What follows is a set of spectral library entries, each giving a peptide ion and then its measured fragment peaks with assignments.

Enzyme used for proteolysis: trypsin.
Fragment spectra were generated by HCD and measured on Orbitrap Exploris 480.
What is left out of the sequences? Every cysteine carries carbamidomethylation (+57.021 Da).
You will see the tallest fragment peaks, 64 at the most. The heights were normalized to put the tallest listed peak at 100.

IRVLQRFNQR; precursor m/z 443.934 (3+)
101.071 ... 27 imm(Q)
102.055 ... 27
110.071 ... 31
112.087 ... 19 imm(R-NH3)
115.087 ... 11
120.081 ... 36 imm(F)
129.102 ... 100
130.087 ... 13
136.076 ... 24
143.118 ... 64
147.113 ... 21
156.113 ... 9
171.113 ... 18
171.149 ... 10
175.119 ... 45 y1
186.124 ... 9
199.180 ... 13
204.134 ... 12
217.134 ... 10
227.678 ... 11
253.166 ... 27 b2-NH3
261.156 ... 12
270.193 ... 11 b2
367.216 ... 12
369.263 ... 10 b3
383.757 ... 25 b6²⁺
400.562 ... 14
406.239 ... 16 y9³⁺
417.221 ... 23 y3
424.252 ... 26
429.927 ... 14
432.582 ... 15
438.259 ... 83 parent-NH3³⁺
479.718 ... 28
480.220 ... 44
481.277 ... 18
482.345 ... 21 b4
487.271 ... 11
501.228 ... 10
514.313 ... 26 b8²⁺
519.242 ... 17
529.757 ... 14
530.805 ... 89 y8²⁺
549.312 ... 9
553.290 ... 10
564.292 ... 25 y4
564.841 ... 22
567.314 ... 12
578.345 ... 29 b9²⁺
579.284 ... 20
579.800 ... 14
587.347 ... 43
591.832 ... 9
599.295 ... 10
600.342 ... 65 y9-NH3²⁺
609.836 ... 14
610.417 ... 10
618.309 ... 13
643.351 ... 16
703.365 ... 15 y5-NH3
790.422 ... 11
821.376 ... 20
920.461 ... 10
959.440 ... 10
Estimated confidence: 99%

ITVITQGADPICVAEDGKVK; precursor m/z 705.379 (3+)
101.071 ... 9 imm(Q)
102.055 ... 6 imm(E)
110.071 ... 9
120.081 ... 24
129.103 ... 16 y1-H2O
133.043 ... 5 imm(C(cam))
136.076 ... 7
175.120 ... 9
185.165 ... 11 internal VI-CO
187.145 ... 100 a2
197.129 ... 11 b2-H2O
201.124 ... 7 internal TV
213.160 ... 6 internal VI
215.139 ... 39 b2
230.114 ... 4 internal TQ
285.133 ... 4
288.203 ... 10
296.197 ... 19 b3-H2O
302.173 ... 5
304.162 ... 10
314.208 ... 6 b3
428.707 ... 5
431.299 ... 4 y4
473.196 ... 5
546.327 ... 6 y5
597.324 ... 5
608.326 ... 10 y11²⁺
647.359 ... 15
648.360 ... 15
666.342 ... 7
675.372 ... 4 y6
684.345 ... 6
696.336 ... 9
729.869 ... 8 y14²⁺
746.410 ... 12 y7
766.368 ... 7
776.399 ... 6
777.400 ... 7
778.393 ... 5
785.386 ... 7 y15-NH3²⁺
786.411 ... 5
793.894 ... 4 y15²⁺
794.402 ... 5 y15²⁺ 13C
830.897 ... 5
831.401 ... 8
844.422 ... 17 y16²⁺
845.447 ... 9
887.915 ... 7
891.434 ... 8
892.431 ... 15
900.082 ... 6
900.932 ... 7
901.461 ... 9
938.440 ... 6
950.495 ... 6 y18²⁺
995.460 ... 5
1005.506 ... 13 y9
1021.468 ... 8
1107.503 ... 5
1108.507 ... 16
1194.540 ... 22
1195.538 ... 80
1215.642 ... 15 y11
1458.733 ... 4 y14
Estimated confidence: 99%